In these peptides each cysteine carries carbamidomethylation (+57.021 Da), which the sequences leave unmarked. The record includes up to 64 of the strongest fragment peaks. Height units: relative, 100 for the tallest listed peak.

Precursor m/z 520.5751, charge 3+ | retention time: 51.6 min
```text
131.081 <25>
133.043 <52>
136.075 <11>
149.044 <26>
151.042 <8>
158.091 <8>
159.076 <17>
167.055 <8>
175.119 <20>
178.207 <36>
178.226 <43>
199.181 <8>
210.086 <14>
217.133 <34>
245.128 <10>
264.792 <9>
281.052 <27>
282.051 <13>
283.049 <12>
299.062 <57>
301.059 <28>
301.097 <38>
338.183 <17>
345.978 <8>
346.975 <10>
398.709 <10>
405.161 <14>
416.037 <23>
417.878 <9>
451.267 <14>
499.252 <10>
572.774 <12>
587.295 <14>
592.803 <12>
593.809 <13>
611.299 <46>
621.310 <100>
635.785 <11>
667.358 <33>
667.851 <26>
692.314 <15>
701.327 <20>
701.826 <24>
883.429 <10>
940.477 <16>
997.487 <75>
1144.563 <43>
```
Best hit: GTCPFGSK(gg)CLYR
Assignment confidence: secure, 99%
Mass error: +0.9 ppm | Explained intensity: 57% | Bond coverage: 9 of 11 | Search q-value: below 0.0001 | From protein: E3 ubiquitin-protein ligase makorin-2 (MKRN2, Q9H000) | Order not shown by the fragments: G1-T2, S7-K8
Labelled peaks:
| m/z | ion |
|---|---|
| 621.310 | y9^2+ |
| 997.487 | y7 |
| 133.043 | immonium C(cam) |
| 611.299 | y4 |
| 1144.563 | y8 |
| 301.097 | b3-18 |
| 217.133 | internal-PF-28 |
| 131.081 | a2 |
| 701.826 | y10^2+ 13C |
| 701.327 | y10^2+ |
| 175.119 | y1 |
| 338.183 | y2 |
| 159.076 | b2 |
| 940.477 | y6 |
| 692.314 | y10-18^2+ |
| 405.161 | internal-CPF |
| 451.267 | y3 |
| 572.774 | y8^2+ |
| 136.075 | immonium Y |
| 499.252 | y7^2+ |
| 245.128 | internal-PF |
| 158.091 | y1-17 |

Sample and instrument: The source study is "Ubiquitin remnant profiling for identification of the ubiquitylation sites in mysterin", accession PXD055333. The sample originates from Homo sapiens. Experimental condition: strain: HEK293T; material: cells; extract: K-ε-GG ubiquitin remnant peptide enrichment. The protein sample was treated with trypsin for digestion. MS2 spectra: HCD, acquired on Orbitrap Fusion Lumos.